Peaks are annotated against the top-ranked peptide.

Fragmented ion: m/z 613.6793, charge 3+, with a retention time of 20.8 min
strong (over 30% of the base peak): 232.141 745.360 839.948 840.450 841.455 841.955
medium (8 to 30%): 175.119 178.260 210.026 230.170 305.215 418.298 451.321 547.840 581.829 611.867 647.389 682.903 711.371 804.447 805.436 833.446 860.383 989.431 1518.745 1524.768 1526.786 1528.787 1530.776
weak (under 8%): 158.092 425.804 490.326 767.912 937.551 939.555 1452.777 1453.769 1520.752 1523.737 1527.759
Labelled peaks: y(1)-NH3+ (158.092); y(1)+ (175.119); y(2)+ (232.141); tag ion (305.215); b(1)+ (418.298); b(2)++ (425.804); b(3)++ (490.326); b(4)++ (547.840); b(6)++ (611.867); b(7)++ (647.389); b(8)++ (682.903); y(11)++ (711.371); y(8)+ (745.360); b(10)++ (804.447); y(9)+ (860.383); y(10)+ (989.431)
ID: [TMTpro]-IK[TMTpro]EDGAAAQDGR
ID confidence: 0.99
Other candidates: none close
Chemical formula: C65[13C]14H133N19[15N]4O26
Monoisotopic mass: 1838.0143 Da
Precursor error: +1.0 ppm
Intensity explained: 44%
Backbone bonds with an ion: 9 of 11
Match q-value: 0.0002
Order not fixed by the main ion series: G5-A6, Q9-D10

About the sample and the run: organism=Mus musculus. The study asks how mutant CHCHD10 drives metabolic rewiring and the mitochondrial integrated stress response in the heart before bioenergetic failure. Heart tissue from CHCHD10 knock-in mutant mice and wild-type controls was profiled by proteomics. Sample conditions: material: heart. Proteins were digested with trypsin. Run on Orbitrap Fusion Lumos, fragmented with HCD.